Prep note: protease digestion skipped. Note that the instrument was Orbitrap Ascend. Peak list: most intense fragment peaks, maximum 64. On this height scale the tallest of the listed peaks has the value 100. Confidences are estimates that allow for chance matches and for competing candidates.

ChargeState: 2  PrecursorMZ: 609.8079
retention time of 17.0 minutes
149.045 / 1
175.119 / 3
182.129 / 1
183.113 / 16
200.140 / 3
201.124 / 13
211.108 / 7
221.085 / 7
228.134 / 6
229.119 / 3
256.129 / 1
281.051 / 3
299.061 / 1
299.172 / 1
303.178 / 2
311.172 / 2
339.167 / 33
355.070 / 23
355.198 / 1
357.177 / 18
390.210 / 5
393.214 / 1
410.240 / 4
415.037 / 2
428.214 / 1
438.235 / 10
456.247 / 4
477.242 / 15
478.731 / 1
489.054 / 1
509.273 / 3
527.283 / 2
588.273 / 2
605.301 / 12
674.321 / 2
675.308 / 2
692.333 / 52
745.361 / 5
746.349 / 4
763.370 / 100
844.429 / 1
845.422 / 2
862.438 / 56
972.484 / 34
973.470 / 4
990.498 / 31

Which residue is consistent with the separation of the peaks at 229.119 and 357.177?
They sit 128.058 apart, and that matches glutamine (Q) (residue mass 128.059).

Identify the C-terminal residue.
Arginine, i.e. R.

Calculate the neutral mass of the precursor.
Subtract 1.00728 from the m/z and multiply the result by 2: 1217.601 Da.

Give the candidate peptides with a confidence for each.
EVQVASQSSQR - secure, 99%

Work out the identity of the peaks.
y1	175.119
internal VQ-CO	200.140
a2	201.124
b2-H2O	211.108
internal VQ	228.134
b2	229.119
internal QVA	299.172
y2	303.178
b3-H2O	339.167
b3	357.177
y3	390.210
b4-H2O	438.235
b4	456.247
y4	477.242
b5-H2O	509.273
b5	527.283
y5-NH3	588.273
y5	605.301
y6-H2O	674.321
y6-NH3	675.308
y6	692.333
y7-H2O	745.361
y7-NH3	746.349
y7	763.370
y8-H2O	844.429
y8	862.438
y9-H2O	972.484
y9-NH3	973.470
y9	990.498